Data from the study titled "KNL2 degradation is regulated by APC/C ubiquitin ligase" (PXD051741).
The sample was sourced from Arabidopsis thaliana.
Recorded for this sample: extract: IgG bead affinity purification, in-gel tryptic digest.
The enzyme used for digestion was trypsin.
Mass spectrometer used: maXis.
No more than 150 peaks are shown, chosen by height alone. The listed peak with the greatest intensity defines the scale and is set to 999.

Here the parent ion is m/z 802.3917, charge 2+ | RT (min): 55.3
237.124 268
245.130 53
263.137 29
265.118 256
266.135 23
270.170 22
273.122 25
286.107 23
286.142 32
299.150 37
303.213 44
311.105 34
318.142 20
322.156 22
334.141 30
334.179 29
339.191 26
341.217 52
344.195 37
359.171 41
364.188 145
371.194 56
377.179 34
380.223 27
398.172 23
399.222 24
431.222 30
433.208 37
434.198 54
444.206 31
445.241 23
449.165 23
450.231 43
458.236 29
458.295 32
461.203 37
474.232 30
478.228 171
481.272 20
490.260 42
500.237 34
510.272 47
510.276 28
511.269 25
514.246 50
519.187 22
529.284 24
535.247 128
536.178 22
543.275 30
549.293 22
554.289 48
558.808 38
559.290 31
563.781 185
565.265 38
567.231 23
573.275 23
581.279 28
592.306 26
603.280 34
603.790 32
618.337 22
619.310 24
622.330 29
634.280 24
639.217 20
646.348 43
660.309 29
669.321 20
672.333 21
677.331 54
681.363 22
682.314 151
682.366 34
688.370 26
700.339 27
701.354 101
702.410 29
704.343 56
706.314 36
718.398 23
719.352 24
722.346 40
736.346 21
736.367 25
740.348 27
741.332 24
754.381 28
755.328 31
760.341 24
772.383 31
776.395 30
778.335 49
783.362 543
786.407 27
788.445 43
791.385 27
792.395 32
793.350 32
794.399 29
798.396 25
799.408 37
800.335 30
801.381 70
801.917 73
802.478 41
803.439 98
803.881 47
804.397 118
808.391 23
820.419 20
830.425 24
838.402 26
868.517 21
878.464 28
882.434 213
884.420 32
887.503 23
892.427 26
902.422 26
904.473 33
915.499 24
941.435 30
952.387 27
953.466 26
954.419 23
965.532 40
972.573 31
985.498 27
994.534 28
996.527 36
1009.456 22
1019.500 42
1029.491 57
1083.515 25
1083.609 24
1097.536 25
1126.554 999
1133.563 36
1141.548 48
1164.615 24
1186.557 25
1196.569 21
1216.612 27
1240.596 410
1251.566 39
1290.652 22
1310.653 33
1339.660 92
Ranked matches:
1. TYVNPFVTFTDSGR [very high, 99%]
Chemical formula: C73H106N18O23
Precursor mass error: +0.6 ppm
Bond coverage: 9 of 13
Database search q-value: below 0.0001
Measured neutral mass: 1602.769 Da
Residues the ladder does not order: T1-Y2, D11-R14
Fragment ions: 237.124 = a2; 245.130 = int PF; 263.137 = int YV; 265.118 = b2; 344.195 = int PFV; 359.171 = int NPF; 364.188 = b3; 377.179 = int YVN; 433.208 = y8-NH3²⁺; 434.198 = y4; 445.241 = int PFVT; 450.231 = a4; 458.236 = int VNPF; 461.203 = b4-NH3; 474.232 = int YVNP; 478.228 = b4; 535.247 = y5; 563.781 = y10²⁺; 682.314 = y6; 704.343 = b6-H2O; 722.346 = b6; 783.362 = y7; 804.397 = b7-NH3; 882.434 = y8; 1029.491 = y9; 1126.554 = y10; 1240.596 = y11; 1339.660 = y12